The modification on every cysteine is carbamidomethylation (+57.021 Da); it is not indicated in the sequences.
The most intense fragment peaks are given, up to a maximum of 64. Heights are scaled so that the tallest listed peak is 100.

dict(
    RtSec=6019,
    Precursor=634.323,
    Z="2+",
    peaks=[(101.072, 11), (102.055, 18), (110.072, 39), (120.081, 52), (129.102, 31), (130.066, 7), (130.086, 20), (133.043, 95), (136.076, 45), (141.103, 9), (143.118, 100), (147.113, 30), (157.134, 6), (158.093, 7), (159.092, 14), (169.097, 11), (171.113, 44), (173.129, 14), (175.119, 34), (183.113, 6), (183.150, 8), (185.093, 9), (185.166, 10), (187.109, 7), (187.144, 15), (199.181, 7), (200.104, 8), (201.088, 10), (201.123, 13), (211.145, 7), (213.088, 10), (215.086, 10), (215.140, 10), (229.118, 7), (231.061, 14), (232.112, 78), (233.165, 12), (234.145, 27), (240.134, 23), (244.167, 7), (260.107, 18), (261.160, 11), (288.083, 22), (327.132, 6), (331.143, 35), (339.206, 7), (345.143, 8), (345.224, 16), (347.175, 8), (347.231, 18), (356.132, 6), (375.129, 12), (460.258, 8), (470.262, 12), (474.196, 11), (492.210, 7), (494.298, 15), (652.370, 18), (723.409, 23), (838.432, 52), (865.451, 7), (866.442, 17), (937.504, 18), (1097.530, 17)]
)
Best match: AVCVDAGTFLSK, probability 99%
Chemical formula: C55H90N14O18S | Theoretical neutral mass: 1266.6278 Da | Matched intensity: 48% | Bond coverage: 9 of 11 | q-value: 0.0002 | Measured neutral mass: 1266.631 Da | Stretches of unproven order: A1-V2, G7-T8
Peak assignments:
y1+	147.113
y2+	234.145
y3+	347.231
y4+	494.298
y6+	652.370
y7+	723.409
y8+	838.432
y9+	937.504
y10+	1097.530
b2+	171.113
b3+	331.143
y1-H2O+	129.102
y1-NH3+	130.086
a2+	143.118
internal DAGT	345.143
F immonium	120.081
C(cam) immonium	133.043

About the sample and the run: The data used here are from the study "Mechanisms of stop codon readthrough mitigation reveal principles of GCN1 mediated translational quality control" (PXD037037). The study covers Caenorhabditis elegans and Homo sapiens. Peptides were generated by digestion with trypsin. Spectra were recorded on Q Exactive HF using HCD fragmentation.